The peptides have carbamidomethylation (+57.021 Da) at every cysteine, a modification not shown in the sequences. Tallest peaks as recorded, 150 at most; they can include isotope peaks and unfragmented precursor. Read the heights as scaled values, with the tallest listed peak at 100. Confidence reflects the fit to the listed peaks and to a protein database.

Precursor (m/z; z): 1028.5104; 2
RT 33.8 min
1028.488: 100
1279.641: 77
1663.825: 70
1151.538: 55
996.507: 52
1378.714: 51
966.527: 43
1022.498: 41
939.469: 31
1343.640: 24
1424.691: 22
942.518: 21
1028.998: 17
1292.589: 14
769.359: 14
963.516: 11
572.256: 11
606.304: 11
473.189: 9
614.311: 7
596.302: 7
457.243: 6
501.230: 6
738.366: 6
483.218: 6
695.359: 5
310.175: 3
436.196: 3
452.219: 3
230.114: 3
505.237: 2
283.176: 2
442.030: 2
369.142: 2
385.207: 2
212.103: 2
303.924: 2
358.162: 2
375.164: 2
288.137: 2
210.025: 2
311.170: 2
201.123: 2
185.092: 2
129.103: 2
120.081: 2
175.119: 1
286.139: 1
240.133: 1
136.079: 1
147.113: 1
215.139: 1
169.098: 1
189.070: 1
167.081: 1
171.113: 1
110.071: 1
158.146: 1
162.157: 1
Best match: GATVGDIVKEM(+15.99)GIYGLCTR
Confidence in the match: almost certain
Modifications: oxidation on M11; Elemental formula: C87H146N24O29S2; Calculated mass: 2055.0129 Da; Precursor mass error: -3.2 ppm; Intensity explained: 42%; Backbone bonds with an ion: 9 of 18; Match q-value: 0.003; Protein match: Mitochondrial phosphate carrier protein (PPAR00522_LOCUS16904, A0A7S0V9K2); Measured neutral mass: 2055.006 Da; Residues the ladder does not order: G1-T3, V4-D6, K9-M11, G12-I13, G15-L16, C17-T18
Peaks accounted for:
  175.119 y1
  436.196 y3
  606.304 y5
  769.359 y6
  939.469 y8
  1343.640 y11
  230.114 b3
  501.230 b6
  614.311 b7
  1279.641 y11-CH4SO
  1378.714 y12-CH4SO
  1424.691 y12-H2O
  212.103 b3-H2O
  311.170 b4-H2O
  483.218 b6-H2O
  596.302 b7-H2O
  996.507 parent-CH4SO(2+)
  286.139 GDI internal
  385.207 VGDI internal

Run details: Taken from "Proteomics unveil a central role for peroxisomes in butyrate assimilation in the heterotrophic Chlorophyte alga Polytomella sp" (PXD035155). Taxon: Polytomella sp. SAG 198.80. Recorded for this sample: strain: SAG 198.80; material: cells; medium: HBP medium with butyrate (1 gC/L); time: exponential growth phase. Digest: trypsin. Note that the instrument was Q Exactive HF.